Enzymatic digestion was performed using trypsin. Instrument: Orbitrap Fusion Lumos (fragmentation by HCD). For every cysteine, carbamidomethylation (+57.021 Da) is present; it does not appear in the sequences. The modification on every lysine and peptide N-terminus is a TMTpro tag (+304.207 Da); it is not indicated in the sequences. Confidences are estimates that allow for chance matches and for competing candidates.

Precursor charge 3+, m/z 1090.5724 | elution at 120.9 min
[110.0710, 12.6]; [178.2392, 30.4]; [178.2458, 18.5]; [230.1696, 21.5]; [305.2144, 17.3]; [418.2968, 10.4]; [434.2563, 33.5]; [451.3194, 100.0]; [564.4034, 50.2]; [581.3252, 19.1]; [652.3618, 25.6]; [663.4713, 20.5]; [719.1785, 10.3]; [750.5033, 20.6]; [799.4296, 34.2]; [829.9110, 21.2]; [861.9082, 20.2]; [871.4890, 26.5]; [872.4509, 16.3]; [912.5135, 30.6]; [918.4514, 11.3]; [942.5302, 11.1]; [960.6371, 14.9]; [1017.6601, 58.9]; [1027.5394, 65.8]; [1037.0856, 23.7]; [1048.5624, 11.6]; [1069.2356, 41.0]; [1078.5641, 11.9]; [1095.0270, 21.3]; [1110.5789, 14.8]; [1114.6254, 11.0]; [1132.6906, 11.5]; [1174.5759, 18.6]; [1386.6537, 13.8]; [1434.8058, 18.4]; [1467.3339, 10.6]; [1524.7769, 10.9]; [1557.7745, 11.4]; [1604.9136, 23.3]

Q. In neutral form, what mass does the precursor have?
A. 3268.695 Da, found by subtracting 1.00728 from the m/z and multiplying the difference by 3.

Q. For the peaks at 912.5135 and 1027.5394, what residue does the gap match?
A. gap=115.0259; residue=aspartate (D); residue mass=115.0269

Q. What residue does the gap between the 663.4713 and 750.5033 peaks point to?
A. A difference of 87.0320 is observed; it matches serine (S), residue mass 87.0320.

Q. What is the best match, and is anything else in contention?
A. EFAFIDM[Oxidation]PDAAHGISSQDGPLSVLK
Assignment confidence: high

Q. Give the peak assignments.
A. immonium H 110.07, tag ion 305.21, b(1) 434.26, y(1) 451.32, y(2) 564.40, b(2) 581.33, b(3) 652.36, y(3) 663.47, y(4) 750.50, b(4) 799.43, b(13)++ 861.91, y(14)++ 871.49, b(5) 912.51, b(14)++ 918.45, y(16)++ 942.53, y(6) 960.64, y(7) 1017.66, b(6) 1027.54, y(18)++ 1048.56, precursor-CH4SO+++ 1069.24, b(7)-CH4SO 1110.58, y(8) 1132.69, b(7) 1174.58, b(9) 1386.65, y(11) 1434.81, y(13) 1604.91

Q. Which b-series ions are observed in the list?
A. b1, b2, b3, b4, b5, b6, b7, b9, b13 and b14.